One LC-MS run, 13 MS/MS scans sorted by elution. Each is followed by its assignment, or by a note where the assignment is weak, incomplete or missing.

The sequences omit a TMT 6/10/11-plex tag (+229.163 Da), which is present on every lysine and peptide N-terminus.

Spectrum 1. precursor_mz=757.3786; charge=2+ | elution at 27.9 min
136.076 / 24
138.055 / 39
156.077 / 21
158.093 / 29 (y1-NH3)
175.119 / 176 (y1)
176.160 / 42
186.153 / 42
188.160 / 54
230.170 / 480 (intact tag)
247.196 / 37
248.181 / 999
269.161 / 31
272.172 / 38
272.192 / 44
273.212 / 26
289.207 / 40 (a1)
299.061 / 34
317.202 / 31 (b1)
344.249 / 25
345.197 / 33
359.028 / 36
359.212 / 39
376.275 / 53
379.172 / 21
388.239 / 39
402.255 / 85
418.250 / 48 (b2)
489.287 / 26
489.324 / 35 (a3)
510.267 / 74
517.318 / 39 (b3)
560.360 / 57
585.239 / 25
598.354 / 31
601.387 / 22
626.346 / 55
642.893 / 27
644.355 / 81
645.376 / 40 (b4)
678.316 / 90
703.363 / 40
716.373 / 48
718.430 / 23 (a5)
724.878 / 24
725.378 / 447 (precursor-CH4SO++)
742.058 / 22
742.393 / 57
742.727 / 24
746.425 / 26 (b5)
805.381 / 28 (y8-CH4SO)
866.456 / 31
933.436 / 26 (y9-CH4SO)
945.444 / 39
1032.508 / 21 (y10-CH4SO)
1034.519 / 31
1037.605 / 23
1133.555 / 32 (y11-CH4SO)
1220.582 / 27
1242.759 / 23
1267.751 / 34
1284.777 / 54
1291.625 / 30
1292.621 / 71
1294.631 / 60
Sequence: STVQTM[Oxidation]SSSNAR
Est. probability: 90%

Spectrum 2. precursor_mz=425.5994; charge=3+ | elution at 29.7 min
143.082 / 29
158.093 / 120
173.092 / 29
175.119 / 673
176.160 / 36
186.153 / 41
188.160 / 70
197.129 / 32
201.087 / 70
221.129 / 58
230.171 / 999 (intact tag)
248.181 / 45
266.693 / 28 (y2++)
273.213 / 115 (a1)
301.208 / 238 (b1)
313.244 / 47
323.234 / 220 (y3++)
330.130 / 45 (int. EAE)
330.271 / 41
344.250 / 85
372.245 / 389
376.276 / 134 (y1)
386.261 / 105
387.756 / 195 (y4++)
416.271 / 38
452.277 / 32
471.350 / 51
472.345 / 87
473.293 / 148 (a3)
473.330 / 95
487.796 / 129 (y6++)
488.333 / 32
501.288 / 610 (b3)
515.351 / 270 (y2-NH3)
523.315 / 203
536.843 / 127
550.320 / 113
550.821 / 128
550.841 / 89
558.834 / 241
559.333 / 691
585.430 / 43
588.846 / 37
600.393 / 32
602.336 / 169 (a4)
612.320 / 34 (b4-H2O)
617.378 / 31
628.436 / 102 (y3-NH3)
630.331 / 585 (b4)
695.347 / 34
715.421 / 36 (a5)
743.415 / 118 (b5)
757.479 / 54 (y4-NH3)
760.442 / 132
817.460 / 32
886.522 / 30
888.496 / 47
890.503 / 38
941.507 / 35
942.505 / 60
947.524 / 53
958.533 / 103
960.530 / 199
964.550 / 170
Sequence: AEAELRK
Est. probability: 60%
Other contenders: AAEELRK (prob. 40%)

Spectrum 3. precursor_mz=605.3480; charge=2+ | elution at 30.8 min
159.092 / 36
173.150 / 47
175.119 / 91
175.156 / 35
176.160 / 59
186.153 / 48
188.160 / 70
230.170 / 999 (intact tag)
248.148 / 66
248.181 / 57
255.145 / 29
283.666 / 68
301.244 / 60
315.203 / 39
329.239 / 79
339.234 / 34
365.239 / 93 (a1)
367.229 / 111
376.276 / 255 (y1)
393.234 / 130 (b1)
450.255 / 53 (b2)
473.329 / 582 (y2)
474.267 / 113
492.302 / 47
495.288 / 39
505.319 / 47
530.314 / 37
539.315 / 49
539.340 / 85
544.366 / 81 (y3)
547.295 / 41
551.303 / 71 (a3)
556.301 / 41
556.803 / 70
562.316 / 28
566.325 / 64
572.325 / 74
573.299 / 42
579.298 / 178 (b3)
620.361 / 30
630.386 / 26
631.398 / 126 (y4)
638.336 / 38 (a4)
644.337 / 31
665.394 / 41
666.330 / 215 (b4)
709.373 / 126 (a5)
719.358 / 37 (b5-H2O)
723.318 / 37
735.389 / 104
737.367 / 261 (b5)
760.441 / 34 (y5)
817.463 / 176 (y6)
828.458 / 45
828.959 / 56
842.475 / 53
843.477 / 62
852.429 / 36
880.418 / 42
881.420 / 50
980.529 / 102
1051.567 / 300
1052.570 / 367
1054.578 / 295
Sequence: YGESAPK
Est. probability: 99%

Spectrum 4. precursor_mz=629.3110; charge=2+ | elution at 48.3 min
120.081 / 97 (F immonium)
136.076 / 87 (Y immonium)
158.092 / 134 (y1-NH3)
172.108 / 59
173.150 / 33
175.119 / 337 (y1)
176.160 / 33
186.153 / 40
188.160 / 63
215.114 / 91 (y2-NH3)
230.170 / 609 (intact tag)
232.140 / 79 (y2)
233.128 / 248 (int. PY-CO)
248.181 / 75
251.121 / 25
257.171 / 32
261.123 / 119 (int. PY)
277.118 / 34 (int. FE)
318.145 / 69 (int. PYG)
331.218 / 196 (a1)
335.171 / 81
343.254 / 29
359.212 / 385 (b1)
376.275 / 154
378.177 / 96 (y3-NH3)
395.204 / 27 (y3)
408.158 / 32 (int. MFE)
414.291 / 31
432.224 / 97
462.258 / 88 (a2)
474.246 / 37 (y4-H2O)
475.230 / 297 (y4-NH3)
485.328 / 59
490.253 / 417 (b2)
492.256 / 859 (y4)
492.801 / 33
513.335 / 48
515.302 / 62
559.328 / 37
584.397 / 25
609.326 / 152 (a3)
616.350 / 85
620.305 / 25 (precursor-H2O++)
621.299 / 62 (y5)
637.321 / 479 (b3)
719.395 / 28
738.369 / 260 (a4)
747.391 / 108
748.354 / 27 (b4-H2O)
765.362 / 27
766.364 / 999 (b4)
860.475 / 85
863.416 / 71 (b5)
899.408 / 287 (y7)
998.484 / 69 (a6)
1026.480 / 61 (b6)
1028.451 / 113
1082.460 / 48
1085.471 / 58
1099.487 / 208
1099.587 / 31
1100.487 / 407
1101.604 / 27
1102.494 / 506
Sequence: EMFEPYGR
Est. probability: 99%

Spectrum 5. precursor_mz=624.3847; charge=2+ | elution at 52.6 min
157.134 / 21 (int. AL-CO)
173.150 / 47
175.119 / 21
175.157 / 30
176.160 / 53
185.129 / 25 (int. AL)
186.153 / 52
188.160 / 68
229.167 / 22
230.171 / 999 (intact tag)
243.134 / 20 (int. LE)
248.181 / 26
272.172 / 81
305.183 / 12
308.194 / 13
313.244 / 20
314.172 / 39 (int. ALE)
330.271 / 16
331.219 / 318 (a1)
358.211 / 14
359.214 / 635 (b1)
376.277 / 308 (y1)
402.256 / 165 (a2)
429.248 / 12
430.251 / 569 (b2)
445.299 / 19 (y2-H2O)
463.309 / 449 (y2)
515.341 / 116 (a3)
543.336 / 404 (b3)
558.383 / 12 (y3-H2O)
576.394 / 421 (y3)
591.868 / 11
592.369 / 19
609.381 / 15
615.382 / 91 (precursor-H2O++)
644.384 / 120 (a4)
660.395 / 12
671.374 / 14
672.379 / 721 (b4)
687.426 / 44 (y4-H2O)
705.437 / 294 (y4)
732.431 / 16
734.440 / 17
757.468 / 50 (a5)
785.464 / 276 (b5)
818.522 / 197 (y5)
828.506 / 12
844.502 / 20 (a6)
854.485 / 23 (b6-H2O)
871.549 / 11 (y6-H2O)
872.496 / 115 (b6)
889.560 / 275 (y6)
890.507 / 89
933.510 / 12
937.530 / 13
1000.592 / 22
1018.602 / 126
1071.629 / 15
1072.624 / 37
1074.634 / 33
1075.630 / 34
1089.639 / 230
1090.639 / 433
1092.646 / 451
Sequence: EALELSK
Est. probability: 99%

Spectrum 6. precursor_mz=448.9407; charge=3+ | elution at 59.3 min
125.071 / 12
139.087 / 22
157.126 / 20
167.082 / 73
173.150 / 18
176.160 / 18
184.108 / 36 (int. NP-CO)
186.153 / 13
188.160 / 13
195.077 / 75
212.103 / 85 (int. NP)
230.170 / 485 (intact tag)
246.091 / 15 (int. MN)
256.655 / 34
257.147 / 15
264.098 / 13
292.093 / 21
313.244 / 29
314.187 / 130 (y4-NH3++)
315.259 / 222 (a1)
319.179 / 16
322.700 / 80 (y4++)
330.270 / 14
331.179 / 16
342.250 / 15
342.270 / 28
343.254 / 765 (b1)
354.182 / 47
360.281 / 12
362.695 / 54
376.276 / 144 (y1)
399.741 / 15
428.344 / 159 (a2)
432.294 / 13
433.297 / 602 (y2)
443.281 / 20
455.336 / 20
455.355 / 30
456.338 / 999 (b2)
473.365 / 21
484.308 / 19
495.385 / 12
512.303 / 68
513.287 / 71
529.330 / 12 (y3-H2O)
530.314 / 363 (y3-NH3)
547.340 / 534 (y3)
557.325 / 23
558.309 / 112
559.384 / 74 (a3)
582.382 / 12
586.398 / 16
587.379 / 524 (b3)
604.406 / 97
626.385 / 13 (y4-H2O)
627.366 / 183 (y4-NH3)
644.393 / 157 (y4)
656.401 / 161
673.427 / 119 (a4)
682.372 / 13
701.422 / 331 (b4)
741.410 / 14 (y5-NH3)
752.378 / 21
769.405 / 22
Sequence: LIMNPNGK
Est. probability: 99%

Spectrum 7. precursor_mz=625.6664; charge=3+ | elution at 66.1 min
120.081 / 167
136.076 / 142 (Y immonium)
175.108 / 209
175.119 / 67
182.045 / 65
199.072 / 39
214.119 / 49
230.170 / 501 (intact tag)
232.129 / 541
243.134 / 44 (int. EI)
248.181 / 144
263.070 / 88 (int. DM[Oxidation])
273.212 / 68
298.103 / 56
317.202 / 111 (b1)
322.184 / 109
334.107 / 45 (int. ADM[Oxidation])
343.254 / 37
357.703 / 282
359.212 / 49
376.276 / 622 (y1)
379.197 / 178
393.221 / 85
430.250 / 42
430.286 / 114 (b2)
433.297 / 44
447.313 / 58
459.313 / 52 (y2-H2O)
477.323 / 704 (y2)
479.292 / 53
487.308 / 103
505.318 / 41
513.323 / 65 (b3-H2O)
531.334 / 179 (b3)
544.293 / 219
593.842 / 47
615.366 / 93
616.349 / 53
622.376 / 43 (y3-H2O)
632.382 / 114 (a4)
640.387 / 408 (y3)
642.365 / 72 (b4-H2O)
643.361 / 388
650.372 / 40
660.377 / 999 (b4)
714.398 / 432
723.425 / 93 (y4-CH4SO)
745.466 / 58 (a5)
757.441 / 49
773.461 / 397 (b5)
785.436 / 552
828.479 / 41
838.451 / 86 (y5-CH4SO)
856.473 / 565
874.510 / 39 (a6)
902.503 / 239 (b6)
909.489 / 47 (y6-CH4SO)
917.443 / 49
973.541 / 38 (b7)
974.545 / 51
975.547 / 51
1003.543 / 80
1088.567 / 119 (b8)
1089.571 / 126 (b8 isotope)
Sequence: SLTEIEADM[Oxidation]YTK
Est. probability: 99%

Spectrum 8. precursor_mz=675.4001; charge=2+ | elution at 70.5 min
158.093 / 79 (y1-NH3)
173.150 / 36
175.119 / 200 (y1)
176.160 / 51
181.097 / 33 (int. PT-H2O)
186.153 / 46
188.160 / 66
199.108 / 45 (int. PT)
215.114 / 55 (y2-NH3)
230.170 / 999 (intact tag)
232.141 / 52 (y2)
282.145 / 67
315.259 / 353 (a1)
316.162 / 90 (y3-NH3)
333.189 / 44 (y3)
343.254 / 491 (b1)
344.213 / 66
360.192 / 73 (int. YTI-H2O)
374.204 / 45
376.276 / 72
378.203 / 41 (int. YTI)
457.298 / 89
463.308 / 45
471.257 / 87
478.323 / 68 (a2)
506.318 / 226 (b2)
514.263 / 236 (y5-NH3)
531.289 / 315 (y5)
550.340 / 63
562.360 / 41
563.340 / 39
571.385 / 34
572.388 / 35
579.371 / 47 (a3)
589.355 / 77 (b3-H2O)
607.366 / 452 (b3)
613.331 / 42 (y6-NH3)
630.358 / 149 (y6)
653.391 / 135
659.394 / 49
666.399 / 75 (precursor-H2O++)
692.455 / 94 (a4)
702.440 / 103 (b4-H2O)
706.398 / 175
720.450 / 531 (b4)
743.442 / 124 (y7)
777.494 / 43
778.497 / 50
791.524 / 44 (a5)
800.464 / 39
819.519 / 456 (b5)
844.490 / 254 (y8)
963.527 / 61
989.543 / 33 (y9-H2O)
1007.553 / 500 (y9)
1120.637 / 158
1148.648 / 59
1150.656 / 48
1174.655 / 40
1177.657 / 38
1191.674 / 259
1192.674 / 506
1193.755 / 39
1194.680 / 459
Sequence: LYTIVPTTGR
Est. probability: 90%

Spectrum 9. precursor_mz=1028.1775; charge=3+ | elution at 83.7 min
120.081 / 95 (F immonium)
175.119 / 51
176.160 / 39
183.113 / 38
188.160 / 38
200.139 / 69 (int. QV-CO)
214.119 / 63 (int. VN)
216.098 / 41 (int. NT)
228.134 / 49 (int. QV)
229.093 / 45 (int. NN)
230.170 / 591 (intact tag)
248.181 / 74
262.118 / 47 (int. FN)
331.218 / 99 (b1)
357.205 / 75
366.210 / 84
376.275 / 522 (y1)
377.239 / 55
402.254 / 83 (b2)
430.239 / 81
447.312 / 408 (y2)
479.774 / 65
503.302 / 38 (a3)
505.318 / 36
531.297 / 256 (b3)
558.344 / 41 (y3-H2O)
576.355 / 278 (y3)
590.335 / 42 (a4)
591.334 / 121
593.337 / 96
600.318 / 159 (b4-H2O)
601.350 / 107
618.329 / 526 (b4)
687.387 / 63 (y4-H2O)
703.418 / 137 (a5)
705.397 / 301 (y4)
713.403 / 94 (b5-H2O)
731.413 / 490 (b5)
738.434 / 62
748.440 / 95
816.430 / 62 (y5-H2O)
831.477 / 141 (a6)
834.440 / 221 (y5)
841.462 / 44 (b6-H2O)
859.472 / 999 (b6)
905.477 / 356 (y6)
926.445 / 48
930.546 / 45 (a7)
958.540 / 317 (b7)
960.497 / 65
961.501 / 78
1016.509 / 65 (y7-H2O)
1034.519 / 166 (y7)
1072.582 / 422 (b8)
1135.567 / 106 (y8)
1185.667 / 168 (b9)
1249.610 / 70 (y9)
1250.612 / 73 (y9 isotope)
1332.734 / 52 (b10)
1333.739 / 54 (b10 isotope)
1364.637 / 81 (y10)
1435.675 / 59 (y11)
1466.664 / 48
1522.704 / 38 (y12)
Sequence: TAESLQVNLFNNSADNTEAEEEAK
Est. probability: 99%

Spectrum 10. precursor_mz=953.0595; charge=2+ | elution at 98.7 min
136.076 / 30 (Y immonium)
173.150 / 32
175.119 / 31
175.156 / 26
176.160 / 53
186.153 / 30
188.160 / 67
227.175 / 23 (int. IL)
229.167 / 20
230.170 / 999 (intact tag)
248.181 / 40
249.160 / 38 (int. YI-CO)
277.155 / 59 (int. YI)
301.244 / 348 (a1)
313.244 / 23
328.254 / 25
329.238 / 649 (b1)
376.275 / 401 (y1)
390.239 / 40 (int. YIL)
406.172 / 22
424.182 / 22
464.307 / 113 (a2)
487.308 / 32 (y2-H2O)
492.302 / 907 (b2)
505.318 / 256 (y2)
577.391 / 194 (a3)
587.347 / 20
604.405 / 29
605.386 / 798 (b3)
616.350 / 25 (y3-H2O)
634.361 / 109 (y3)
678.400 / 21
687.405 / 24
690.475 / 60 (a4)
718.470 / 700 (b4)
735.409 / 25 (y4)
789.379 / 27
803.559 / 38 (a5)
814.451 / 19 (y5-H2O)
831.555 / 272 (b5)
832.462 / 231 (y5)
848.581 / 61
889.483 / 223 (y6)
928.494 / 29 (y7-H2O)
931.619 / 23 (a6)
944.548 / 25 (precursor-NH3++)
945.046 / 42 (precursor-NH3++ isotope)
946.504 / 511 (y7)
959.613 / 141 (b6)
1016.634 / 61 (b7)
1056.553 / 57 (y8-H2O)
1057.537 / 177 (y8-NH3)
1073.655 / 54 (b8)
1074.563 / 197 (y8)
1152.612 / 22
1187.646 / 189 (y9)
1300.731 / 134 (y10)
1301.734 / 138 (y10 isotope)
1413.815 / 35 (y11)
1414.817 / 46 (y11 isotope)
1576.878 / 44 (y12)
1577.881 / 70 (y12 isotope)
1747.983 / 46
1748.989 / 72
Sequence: VYILLQGGPTEEK
Est. probability: 99%

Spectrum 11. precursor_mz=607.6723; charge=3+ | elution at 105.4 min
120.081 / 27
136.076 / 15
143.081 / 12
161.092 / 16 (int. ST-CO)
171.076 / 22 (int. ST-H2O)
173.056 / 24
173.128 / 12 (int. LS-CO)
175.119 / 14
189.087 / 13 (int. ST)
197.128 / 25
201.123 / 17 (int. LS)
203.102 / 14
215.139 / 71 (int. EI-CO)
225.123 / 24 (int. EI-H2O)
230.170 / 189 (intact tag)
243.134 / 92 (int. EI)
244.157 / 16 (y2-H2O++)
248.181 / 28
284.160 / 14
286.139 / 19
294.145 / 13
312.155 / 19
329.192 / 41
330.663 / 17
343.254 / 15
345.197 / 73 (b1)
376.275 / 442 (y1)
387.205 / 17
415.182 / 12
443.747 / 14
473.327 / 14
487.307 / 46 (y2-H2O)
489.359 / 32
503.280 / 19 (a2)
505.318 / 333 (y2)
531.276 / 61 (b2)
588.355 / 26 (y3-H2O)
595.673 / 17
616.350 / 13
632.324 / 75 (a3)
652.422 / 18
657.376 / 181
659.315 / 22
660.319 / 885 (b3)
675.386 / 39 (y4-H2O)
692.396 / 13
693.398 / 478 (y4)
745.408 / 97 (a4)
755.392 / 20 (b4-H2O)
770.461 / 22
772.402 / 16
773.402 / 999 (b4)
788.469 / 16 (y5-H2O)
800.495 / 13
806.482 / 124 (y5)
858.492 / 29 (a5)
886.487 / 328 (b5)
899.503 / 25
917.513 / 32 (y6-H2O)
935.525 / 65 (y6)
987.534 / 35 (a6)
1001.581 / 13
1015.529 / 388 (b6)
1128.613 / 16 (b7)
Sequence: DWEIIELSTEK
Est. probability: 99%

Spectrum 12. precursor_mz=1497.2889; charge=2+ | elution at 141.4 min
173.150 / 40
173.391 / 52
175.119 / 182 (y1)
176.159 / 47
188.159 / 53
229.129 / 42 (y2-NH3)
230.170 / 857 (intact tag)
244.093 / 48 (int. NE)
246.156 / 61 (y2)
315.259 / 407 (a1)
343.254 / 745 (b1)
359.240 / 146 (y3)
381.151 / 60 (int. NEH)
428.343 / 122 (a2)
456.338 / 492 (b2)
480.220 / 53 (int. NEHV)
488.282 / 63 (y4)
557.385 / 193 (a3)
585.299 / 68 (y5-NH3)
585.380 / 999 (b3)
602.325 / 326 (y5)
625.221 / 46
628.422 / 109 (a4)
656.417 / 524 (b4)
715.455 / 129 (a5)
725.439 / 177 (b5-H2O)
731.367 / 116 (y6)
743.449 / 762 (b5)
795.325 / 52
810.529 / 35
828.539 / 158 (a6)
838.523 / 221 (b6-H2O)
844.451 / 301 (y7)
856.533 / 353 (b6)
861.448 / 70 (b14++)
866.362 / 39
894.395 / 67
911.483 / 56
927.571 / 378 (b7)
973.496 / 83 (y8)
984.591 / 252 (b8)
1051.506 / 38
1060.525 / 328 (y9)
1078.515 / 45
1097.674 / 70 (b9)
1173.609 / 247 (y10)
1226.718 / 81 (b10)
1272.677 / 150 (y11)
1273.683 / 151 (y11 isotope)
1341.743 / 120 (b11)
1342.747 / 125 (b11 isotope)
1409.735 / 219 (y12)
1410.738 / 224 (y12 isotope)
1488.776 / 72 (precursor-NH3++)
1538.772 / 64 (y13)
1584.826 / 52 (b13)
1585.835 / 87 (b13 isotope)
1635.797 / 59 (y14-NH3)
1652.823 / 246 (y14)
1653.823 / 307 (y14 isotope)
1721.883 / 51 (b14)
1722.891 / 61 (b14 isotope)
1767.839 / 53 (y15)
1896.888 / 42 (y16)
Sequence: LLEASLAGLEDNEHVISELENELAR
Est. probability: 99%

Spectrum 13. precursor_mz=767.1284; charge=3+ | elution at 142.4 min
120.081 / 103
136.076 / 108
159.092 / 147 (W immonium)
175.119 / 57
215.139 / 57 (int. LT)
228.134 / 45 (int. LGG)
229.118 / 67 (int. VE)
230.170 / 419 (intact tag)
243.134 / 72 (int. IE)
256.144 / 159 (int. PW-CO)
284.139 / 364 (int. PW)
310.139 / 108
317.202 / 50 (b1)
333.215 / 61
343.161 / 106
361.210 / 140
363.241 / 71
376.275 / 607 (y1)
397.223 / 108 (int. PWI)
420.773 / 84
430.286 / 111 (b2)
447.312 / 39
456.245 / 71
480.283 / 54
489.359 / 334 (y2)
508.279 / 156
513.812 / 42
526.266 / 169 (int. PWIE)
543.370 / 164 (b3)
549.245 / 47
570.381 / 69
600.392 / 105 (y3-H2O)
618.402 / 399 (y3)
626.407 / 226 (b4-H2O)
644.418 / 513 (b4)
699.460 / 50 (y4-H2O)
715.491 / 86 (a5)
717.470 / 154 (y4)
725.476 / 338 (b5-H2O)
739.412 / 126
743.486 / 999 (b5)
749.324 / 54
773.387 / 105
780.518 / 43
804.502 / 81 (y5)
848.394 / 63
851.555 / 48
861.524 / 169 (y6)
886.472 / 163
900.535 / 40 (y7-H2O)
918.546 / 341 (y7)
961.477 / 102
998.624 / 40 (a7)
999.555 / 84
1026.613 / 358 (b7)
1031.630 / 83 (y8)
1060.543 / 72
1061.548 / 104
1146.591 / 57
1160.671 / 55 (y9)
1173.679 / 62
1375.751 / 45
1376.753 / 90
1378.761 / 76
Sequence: SILTVPWIELGGSVEIK
Est. probability: 99%

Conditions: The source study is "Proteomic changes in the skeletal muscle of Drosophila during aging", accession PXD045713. The sample originates from Drosophila melanogaster. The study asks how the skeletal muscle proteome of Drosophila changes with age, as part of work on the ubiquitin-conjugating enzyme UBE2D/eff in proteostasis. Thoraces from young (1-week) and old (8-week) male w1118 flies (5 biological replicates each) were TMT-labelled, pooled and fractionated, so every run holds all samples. Sample details: run type: fraction series; strain: w1118; material: thorax (skeletal muscle), male; mixed conditions: age 1 week and 8 weeks; fraction: 13. Digestion protease: trypsin. Instrument: Orbitrap Fusion (fragmentation by HCD).